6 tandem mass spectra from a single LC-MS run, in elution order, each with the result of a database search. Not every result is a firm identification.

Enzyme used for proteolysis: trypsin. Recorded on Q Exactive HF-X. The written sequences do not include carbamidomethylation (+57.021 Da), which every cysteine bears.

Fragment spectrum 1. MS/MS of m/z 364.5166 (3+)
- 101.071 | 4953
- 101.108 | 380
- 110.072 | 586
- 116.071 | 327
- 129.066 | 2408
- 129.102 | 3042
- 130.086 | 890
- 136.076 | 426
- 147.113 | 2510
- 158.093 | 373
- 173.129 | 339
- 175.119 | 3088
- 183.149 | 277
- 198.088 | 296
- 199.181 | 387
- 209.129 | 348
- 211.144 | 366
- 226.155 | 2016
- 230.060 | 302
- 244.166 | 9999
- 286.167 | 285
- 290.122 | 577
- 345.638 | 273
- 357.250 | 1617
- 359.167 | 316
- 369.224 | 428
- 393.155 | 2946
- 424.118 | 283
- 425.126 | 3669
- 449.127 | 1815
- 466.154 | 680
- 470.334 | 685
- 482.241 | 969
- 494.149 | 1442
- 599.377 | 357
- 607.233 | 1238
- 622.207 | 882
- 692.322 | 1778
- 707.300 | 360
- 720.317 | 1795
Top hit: QCHPSLPPR - leaning
Fragment matches:
* 101.071 = a1
* 175.119 = y1
* 482.241 = y8++
* 110.072 = H immonium
* 369.224 = y3
* 158.093 = y1-NH3

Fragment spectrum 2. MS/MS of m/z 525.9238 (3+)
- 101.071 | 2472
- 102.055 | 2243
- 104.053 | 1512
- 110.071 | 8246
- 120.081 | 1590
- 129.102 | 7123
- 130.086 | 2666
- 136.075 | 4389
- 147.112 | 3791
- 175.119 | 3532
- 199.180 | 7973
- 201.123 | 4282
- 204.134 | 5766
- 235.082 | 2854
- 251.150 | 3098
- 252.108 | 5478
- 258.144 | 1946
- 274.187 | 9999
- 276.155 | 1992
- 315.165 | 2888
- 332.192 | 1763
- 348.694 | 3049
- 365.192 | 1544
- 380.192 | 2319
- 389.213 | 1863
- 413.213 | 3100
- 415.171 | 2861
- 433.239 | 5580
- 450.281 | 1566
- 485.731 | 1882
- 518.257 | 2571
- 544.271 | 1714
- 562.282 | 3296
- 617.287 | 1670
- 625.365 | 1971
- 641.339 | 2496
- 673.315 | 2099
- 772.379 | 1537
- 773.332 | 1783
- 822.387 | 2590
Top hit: LINHYMNQETQGK - confident
Elemental formula: C67H106N20O22S
Mass error: -1.0 ppm
Fragment matches:
* 110.071 = H immonium
* 199.180 = a2
* 129.102 = y1-H2O
* 204.134 = y2
* 433.239 = y4
* 252.108 = int NH
* 136.075 = Y immonium
* 147.112 = y1
* 562.282 = y5
* 315.165 = y3-NH3
* 415.171 = int NHY
* 130.086 = y1-NH3
* 641.339 = b5
* 101.071 = Q immonium
* 102.055 = E immonium
* 673.315 = y6-NH3
* 332.192 = y3
* 544.271 = y5-H2O
* 365.192 = int INH
* 772.379 = b6
* 104.053 = M immonium

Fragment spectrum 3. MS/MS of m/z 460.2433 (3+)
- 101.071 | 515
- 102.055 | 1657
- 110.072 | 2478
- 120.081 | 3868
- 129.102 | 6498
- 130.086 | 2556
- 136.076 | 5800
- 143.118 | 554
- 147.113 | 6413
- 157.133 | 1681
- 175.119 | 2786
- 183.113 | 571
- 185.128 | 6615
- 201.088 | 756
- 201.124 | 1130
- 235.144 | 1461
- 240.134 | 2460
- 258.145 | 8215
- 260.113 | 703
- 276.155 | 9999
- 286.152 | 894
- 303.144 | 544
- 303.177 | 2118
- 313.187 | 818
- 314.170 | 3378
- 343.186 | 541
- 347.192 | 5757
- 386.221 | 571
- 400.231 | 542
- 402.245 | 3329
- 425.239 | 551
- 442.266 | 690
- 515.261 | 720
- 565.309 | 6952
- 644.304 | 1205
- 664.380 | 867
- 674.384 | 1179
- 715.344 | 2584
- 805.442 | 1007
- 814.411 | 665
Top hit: KWEAEAVYVQR - confident
Elemental formula: C63H95N17O18
Mass error: +2.9 ppm
Fragment matches:
* 565.309 = y4
* 136.076 = Y immonium
* 402.245 = y3
* 175.119 = y1
* 715.344 = b6
* 303.177 = y2
* 102.055 = E immonium
* 644.304 = b5
* 286.152 = y2-NH3
* 664.380 = y5
* 515.261 = b4
* 814.411 = b7
* 101.071 = Q immonium

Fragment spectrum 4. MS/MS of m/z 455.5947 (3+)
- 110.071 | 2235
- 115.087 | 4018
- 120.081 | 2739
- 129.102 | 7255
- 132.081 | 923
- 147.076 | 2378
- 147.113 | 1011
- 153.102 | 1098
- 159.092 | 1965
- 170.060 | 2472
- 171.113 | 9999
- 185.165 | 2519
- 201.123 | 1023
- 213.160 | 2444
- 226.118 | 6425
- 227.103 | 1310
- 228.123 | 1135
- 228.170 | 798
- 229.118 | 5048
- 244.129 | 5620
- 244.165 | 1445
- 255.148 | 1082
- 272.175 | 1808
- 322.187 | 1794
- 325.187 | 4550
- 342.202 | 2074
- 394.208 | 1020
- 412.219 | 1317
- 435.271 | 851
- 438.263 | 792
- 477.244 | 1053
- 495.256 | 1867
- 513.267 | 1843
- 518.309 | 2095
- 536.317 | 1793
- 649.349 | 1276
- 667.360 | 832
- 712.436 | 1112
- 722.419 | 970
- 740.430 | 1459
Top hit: WILTAAHTINPK - tentative
Fragment matches:
* 129.102 = y1-H2O
* 110.071 = H immonium
* 159.092 = W immonium
* 272.175 = a2
* 244.165 = y2
* 147.113 = y1

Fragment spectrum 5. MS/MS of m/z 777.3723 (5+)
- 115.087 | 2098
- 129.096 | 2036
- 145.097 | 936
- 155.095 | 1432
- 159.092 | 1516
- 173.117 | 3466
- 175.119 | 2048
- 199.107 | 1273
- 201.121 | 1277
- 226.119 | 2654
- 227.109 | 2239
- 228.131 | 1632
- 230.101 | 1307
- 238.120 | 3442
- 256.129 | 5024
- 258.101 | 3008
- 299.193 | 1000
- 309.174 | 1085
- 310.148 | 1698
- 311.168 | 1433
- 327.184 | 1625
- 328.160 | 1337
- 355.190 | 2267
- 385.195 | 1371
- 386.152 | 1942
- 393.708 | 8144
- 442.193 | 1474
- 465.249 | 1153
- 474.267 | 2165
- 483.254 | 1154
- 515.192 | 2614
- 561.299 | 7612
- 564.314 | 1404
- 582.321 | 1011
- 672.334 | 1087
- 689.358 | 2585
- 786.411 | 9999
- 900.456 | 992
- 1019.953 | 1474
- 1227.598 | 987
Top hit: ATTVAGVPCQEWAAQEPHHHSIFTPETNPQSGLER - tentative
Fragment matches:
* 786.411 = y7
* 393.708 = y7++
* 561.299 = y5
* 256.129 = b3-H2O
* 226.119 = int PQ
* 515.192 = int PCQE
* 689.358 = y6
* 474.267 = y4
* 175.119 = y1
* 386.152 = int PCQ
* 159.092 = W immonium
* 442.193 = int PETN
* 385.195 = y7-NH3++
* 199.107 = int TP
* 483.254 = b6-H2O
* 672.334 = y6-NH3
* 582.321 = b7-H2O
* 900.456 = y8
* 1227.598 = y11
* 145.097 = a2

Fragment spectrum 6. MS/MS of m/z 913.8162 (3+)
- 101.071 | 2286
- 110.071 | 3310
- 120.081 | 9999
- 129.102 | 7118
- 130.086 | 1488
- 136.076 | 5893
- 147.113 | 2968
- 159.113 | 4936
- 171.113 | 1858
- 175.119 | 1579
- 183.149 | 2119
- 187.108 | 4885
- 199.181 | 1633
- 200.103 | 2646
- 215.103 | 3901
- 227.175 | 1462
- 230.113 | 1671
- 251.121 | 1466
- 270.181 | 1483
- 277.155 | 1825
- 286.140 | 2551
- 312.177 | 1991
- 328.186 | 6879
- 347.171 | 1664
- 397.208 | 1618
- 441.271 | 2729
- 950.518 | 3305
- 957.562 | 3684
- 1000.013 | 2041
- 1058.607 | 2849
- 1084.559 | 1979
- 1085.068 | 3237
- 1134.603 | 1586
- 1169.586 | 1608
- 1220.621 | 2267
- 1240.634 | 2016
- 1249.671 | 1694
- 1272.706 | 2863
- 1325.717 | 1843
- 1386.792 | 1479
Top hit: MFQNFPADLLLSLAVEPLTAHFHK - tentative
Fragment matches:
* 120.081 = F immonium
* 129.102 = y1-H2O
* 110.071 = H immonium
* 950.518 = y8
* 147.113 = y1
* 101.071 = Q immonium
* 1249.671 = y11
* 397.208 = int PADL
* 130.086 = y1-NH3
* 251.121 = a2